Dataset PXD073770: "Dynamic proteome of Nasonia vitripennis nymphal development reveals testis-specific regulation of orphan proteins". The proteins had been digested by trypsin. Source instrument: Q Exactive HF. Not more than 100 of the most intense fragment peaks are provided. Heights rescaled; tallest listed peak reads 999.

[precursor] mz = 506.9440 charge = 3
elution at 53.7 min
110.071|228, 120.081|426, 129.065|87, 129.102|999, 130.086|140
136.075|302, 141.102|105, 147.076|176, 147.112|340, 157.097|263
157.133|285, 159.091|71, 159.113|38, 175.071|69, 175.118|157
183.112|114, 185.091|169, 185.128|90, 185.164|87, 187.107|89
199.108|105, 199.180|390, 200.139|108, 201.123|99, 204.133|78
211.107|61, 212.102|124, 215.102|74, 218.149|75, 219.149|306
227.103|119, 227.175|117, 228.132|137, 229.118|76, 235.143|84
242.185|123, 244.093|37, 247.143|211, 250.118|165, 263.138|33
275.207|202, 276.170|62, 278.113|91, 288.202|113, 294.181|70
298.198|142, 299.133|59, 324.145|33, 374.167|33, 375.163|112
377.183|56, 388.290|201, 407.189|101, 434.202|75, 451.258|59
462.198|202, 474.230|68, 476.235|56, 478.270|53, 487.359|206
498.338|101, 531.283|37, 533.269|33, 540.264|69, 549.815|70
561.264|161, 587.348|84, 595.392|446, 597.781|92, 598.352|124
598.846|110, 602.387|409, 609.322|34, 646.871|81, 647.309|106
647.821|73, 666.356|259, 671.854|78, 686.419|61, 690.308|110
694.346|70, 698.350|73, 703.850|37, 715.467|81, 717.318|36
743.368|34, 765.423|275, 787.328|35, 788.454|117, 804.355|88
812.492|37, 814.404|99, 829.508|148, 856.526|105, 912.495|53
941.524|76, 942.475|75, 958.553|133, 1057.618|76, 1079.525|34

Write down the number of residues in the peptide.
It has 13 residues.

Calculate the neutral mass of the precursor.
Mass (neutral) 1517.810 Da, computed as (m/z − 1.00728) × 3.

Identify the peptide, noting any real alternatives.
SPNYVENLDVLKK [99%]

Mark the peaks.
147.112	y1
275.207	y2
388.290	y3
487.359	y4
602.387	y5
715.467	y6
829.508	y7
958.553	y8
1057.618	y9
185.091	b2
299.133	b3
462.198	b4
561.264	b5
690.308	b6
804.355	b7
129.102	y1-H2O
130.086	y1-NH3
812.492	y7-NH3
941.524	y8-NH3
787.328	b7-NH3
157.097	a2
434.202	a4
533.269	a5
375.163	int PNY
377.183	int NYV
474.230	int PNYV
717.318	int PNYVEN
136.075	imm Y

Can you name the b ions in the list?
b2, b3, b4, b5, b6 and b7.

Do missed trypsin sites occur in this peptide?
n = 1; after K12.

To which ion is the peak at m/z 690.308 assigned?
Peak at m/z 690.308, assigned b6: the first 6 residues (SPNYVE), charge 1+.